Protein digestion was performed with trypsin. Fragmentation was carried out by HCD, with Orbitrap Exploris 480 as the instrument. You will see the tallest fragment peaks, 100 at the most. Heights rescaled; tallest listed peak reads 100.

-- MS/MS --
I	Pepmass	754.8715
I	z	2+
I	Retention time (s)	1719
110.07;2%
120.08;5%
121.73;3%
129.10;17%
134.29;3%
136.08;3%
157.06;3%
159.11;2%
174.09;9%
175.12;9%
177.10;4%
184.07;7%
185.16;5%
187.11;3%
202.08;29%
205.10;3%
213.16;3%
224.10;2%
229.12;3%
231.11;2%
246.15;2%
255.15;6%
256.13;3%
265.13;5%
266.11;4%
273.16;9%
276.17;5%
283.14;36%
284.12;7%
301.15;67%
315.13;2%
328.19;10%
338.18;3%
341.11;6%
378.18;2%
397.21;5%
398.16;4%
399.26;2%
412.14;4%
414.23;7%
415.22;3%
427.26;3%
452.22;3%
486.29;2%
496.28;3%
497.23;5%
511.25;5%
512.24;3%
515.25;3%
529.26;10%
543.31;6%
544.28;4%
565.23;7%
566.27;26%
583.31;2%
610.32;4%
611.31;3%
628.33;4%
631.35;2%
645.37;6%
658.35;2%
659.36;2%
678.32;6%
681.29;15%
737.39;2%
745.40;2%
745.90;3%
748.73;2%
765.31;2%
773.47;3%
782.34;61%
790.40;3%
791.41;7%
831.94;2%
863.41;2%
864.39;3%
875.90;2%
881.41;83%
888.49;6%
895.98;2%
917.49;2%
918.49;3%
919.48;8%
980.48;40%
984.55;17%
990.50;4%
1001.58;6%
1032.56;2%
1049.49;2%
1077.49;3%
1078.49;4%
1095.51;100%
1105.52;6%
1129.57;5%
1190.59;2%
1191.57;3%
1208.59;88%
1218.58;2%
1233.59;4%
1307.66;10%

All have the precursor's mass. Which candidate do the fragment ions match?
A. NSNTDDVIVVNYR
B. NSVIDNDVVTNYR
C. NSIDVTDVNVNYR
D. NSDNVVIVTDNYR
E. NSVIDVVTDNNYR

Choose E, NSVIDVVTDNNYR. b and y ions matched in the spectrum: 5 for A, 11 for B, 7 for C, 5 for D and 16 for E.

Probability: 0.99
Matched peaks: imm Y = 136.08; internal-SV-CO = 159.11; a2 = 174.09; y1 = 175.12; b2-H2O = 184.07; internal-VI-CO = 185.16; internal-SV = 187.11; b2 = 202.08; internal-VI = 213.16; internal-ID = 229.12; a3 = 273.16; b3-H2O = 283.14; b3-NH3 = 284.12; b3 = 301.15; internal-VID = 328.19; y2 = 338.18; b4-NH3 = 397.21; b4 = 414.23; internal-SVID = 415.22; internal-VIDV = 427.26; y3 = 452.22; b5-H2O = 511.25; b5-NH3 = 512.24; b5 = 529.26; y4 = 566.27; b6-H2O = 610.32; b6-NH3 = 611.31; b6 = 628.33; y5 = 681.29; y6-NH3 = 765.31; y6 = 782.34; y7-NH3 = 864.39; y7 = 881.41; y8 = 980.48; y9-H2O = 1077.49; y9-NH3 = 1078.49; y9 = 1095.51; y10-H2O = 1190.59; y10-NH3 = 1191.57; y10 = 1208.59; y11 = 1307.66